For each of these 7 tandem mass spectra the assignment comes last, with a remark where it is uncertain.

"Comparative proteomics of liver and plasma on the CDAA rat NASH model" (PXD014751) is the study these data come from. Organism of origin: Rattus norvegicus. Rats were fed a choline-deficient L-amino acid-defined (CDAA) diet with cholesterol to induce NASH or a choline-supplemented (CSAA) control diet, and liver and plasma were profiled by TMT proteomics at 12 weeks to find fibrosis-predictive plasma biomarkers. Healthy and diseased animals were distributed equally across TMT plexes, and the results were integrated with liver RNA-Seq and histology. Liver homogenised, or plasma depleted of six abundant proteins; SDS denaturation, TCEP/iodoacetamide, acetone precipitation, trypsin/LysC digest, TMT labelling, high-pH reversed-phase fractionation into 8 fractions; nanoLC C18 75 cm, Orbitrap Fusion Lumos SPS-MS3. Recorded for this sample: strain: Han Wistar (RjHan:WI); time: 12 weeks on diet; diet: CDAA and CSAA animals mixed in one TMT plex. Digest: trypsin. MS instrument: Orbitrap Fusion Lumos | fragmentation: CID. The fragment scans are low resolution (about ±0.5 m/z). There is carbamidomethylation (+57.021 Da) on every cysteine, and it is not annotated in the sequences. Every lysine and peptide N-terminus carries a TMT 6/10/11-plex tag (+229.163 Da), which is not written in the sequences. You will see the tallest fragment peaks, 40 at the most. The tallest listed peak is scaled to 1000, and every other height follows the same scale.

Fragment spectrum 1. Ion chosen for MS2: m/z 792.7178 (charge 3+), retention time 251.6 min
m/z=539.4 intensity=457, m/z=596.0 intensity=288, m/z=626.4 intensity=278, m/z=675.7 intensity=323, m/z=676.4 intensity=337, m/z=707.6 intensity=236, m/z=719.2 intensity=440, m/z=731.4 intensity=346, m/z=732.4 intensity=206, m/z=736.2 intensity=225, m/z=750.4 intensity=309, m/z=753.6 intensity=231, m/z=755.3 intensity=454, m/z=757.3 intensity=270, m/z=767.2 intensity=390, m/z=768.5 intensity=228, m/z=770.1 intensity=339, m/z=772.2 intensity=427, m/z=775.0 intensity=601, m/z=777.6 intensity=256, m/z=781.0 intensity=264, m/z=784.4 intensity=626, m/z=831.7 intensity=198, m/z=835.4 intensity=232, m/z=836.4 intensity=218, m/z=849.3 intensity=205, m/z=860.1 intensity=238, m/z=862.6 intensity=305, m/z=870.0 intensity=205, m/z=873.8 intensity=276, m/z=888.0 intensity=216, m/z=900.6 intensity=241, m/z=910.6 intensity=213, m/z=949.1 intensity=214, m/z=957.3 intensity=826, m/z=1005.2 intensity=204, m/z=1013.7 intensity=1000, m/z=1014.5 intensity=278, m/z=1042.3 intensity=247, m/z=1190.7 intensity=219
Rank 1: ELGFSSNLLCSSCDLLGQF (prob. 60%)
Marked peaks: b(9)^2+ 596.0 | b(10)^2+ 675.7 | b(4) 676.4 | b(11)^2+ 719.2 | y(7)-NH3 835.4 | b(14)^2+ 900.6 | b(15)^2+ 957.3 | b(16)^2+ 1013.7 | b(17)^2+ 1042.3 | b(9) 1190.7

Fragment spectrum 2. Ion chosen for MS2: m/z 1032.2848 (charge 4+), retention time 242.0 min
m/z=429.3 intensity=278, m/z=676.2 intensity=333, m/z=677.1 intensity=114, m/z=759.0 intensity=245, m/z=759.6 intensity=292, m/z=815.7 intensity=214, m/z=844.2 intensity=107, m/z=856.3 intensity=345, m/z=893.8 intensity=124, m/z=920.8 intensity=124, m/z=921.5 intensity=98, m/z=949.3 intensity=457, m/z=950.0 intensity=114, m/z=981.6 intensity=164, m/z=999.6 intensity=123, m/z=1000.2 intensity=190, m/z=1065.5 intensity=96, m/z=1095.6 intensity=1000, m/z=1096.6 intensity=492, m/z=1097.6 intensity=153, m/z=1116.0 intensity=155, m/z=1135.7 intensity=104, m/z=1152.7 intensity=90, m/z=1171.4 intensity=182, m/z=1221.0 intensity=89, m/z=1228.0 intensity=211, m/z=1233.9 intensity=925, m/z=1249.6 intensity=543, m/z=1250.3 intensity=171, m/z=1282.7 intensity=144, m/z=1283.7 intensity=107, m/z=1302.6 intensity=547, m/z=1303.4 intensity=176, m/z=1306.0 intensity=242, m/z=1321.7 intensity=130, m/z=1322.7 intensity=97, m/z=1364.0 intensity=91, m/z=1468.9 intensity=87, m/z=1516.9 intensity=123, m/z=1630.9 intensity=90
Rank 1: VYNLDFNPPQVLGVDDITGEPLVQQEDDKPEAL (prob. 90%)
Marked peaks: y(4) 429.3 | b(11)^2+ 759.0 | b(12)^2+ 815.7 | b(13)^2+ 844.2 | y(13)^2+ 856.3 | b(14)^2+ 893.8 | y(14)^2+ 920.8 | y(15)^2+ 949.3 | b(6) 981.6 | b(17)^2+ 1065.5 | b(7) 1095.6 | b(7) isotope 1096.6 | b(18)^2+ 1116.0 | y(19)^2+ 1171.4 | y(20)^2+ 1221.0 | y(21)^2+ 1249.6 | y(22)^2+ 1306.0 | b(11) 1516.9

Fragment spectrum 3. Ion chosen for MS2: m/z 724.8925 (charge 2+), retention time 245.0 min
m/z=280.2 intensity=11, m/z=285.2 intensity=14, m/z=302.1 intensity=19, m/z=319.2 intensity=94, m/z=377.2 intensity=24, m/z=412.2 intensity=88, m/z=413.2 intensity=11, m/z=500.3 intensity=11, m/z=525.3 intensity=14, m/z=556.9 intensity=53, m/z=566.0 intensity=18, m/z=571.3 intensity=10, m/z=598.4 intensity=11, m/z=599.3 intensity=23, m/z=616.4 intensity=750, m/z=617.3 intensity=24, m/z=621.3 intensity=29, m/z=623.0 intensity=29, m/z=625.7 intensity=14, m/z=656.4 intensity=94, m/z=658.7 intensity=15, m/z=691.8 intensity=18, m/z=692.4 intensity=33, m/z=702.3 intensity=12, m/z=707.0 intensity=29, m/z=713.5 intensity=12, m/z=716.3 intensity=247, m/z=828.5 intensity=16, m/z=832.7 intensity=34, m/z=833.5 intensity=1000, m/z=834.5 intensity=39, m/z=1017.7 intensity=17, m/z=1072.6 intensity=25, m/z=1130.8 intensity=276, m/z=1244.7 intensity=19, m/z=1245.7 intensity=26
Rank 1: M[Oxidation]PFVIPSINW (prob. 99%)
Marked peaks: y(2) 319.2 | b(1) 377.2 | y(5)-H2O 598.4 | y(5)-NH3 599.3 | y(5) 616.4 | y(5) isotope 617.3 | b(3) 621.3 | a(4) 692.4 | b(5) 833.5 | b(5) isotope 834.5 | y(9) 1072.6 | b(8) 1130.8 | b(9) 1244.7

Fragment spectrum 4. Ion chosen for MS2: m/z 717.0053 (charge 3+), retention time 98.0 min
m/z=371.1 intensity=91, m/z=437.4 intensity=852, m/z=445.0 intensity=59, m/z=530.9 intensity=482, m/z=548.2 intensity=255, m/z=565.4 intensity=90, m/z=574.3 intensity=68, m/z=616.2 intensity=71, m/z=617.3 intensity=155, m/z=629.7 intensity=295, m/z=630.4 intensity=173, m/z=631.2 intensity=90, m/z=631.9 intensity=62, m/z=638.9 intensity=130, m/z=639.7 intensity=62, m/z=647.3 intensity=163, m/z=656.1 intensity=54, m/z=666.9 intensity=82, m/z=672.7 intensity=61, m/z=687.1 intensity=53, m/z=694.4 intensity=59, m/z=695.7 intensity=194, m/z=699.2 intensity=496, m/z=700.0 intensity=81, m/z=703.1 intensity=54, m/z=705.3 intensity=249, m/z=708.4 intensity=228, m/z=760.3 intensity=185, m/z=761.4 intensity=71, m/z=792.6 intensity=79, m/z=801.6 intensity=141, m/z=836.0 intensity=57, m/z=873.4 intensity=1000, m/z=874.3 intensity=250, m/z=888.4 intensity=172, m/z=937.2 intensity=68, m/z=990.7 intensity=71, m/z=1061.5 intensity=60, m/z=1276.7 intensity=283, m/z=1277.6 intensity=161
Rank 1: CQEIQN[Deamidated]GSEPEVSASQR (prob. 85%)
Marked peaks: y(8)^2+ 437.4 | b(7)^2+ 530.9 | y(5) 548.2 | b(8)-H2O^2+ or y(11)-NH3^2+ 565.4 | b(9)-H2O^2+ 629.7 | b(9)^2+ 638.9 | y(6) 647.3 | y(13)^2+ 695.7 | b(4) 760.3 | b(4) isotope 761.4 | b(12)^2+ 801.6 | b(13)-H2O^2+ 836.0 | y(8) 873.4 | y(8) isotope 874.3 | b(5) 888.4

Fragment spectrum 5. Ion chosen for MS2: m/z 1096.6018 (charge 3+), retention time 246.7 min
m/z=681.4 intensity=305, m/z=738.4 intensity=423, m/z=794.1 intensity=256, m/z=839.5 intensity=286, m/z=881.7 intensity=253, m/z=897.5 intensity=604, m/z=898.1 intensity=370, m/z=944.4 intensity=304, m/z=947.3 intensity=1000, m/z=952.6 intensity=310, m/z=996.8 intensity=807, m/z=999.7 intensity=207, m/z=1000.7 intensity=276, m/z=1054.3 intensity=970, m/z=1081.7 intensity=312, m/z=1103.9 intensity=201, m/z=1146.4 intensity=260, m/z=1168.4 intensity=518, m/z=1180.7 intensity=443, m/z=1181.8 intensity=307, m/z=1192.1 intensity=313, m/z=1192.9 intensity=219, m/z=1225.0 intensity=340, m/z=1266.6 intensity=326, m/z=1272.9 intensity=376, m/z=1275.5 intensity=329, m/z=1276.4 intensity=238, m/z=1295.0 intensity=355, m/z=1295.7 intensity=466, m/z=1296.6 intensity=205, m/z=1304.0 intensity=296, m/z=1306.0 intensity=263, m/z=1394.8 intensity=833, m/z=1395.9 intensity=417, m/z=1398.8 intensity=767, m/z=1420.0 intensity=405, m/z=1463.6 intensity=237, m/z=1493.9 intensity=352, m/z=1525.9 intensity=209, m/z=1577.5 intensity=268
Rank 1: VIGVLVADLSLTDMHVVDVELTGPPGPTGR at M+1 (prob. 90%)
Marked peaks: y(7) 681.4 | y(8) 738.4 | y(9) 839.5 | b(7) or y(17)^2+ 881.7 | b(15)^2+ or y(26)^3+ 897.5 | b(16)^2+ 947.3 | y(10) 952.6 | b(17)^2+ or b(8) 996.8 | b(18)^2+ 1054.3 | y(11) 1081.7 | b(19)^2+ 1103.9 | y(22)^2+ 1146.4 | b(20)^2+ 1168.4 | y(12) 1180.7 | y(12) isotope 1181.8 | b(21)^2+ 1225.0 | b(22)^2+ 1275.5 | y(13) 1295.7 | y(13) isotope 1296.6 | b(23)^2+ 1304.0 | y(14) 1394.8 | y(14) isotope 1395.9 | y(15) 1493.9 | b(13) 1525.9

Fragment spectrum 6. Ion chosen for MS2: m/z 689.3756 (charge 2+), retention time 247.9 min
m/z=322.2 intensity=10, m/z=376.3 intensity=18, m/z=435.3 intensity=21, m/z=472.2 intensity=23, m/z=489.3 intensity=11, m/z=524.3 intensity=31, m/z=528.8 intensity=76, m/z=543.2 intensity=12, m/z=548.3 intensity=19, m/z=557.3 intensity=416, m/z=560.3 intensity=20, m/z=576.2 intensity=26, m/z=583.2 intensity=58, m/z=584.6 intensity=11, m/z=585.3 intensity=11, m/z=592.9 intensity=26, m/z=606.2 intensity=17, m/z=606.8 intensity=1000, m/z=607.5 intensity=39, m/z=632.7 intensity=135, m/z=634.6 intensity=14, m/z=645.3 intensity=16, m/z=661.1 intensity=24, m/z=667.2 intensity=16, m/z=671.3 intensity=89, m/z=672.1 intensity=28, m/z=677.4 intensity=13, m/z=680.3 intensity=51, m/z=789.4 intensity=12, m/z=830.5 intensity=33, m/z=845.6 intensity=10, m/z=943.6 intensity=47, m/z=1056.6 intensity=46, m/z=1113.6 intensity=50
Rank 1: DGDDVVILGVF (prob. 90%)
Marked peaks: y(4) 435.3 | a(3) 489.3 | p-H2O^2+ 680.3 | b(6) 830.5 | b(7) 943.6 | b(8) 1056.6 | b(9) 1113.6

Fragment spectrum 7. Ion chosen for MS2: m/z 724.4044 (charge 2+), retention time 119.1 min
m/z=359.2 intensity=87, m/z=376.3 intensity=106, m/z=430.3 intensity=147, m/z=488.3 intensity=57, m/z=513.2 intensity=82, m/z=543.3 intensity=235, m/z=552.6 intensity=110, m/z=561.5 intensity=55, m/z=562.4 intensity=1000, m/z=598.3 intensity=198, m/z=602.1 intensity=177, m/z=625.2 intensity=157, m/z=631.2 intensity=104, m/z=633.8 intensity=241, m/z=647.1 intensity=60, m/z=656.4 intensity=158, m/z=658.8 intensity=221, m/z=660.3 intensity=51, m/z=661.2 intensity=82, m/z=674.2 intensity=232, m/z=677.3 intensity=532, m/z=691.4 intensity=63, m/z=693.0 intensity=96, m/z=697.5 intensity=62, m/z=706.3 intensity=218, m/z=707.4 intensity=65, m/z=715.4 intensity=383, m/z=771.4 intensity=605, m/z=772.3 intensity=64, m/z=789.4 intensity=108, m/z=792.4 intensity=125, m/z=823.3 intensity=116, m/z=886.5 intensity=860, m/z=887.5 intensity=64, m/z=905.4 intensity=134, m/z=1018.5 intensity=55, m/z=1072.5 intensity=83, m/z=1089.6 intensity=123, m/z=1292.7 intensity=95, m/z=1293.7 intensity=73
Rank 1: EALIDN[Deamidated]GEK (prob. 99%)
Marked peaks: b(1) 359.2 | y(1) 376.3 | b(2) 430.3 | y(2)-NH3 488.3 | b(3) 543.3 | y(3) 562.4 | b(4) 656.4 | y(4)-NH3 660.3 | y(4) 677.3 | p-H2O^2+ 715.4 | b(5) 771.4 | b(5) isotope 772.3 | y(5) 792.4 | b(6) 886.5 | y(6) 905.4 | y(7) 1018.5 | b(8) 1072.5 | y(8) 1089.6